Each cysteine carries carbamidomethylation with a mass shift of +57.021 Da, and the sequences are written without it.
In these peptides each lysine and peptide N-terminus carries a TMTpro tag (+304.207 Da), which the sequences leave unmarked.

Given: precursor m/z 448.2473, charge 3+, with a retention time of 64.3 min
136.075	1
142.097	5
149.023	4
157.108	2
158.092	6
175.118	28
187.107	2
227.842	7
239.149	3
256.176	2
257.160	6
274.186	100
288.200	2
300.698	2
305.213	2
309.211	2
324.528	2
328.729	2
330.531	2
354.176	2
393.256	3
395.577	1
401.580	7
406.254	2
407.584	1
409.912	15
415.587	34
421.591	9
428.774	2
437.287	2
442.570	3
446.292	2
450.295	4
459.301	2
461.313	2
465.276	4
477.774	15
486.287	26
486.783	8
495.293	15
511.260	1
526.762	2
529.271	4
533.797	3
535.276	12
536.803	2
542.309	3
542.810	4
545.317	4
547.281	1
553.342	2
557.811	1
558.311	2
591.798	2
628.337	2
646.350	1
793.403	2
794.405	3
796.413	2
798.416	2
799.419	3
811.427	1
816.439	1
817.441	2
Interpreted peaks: y(1)+ +R (175.118), y(2)+ +V (274.186), b(1)+ +R (461.313), b(2)++ +R (309.211), b(6)++ (535.276), y(1)-H2O+ (157.108), y(1)-NH3+ (158.092), y(2)-H2O+ (256.176), y(2)-NH3+ (257.160), y(5)-H3PO4+ (529.271), y(6)-H3PO4+ (628.337), b(2)-NH3++ (300.698), b(4)-H3PO4++ (393.256), b(5)-H3PO4++ (428.774), b(6)-H3PO4++ (486.287), b(6)-NH3++ (526.762), prec-H3PO4+++ (415.587), prec-NH3+++ (442.570), whole tag (305.213)
Match: RRVS[Phospho]ADVR
Est. probability: 99%
Theoretical neutral mass: 1341.7203 Da; Error: -0.2 ppm; Explained intensity: 60%; Protein match: CASP8-associated protein 2 (CASP8AP2, Q9UKL3); Position in protein: 957-964; Precursor neutral mass: 1341.720 Da; Residues whose order the peaks leave open: V3-D6

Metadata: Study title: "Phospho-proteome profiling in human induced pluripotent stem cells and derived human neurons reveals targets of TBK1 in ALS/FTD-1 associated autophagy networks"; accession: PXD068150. Sample source (organism): Homo sapiens. Cleavage enzyme: trypsin. MS2 fragmentation method: HCD.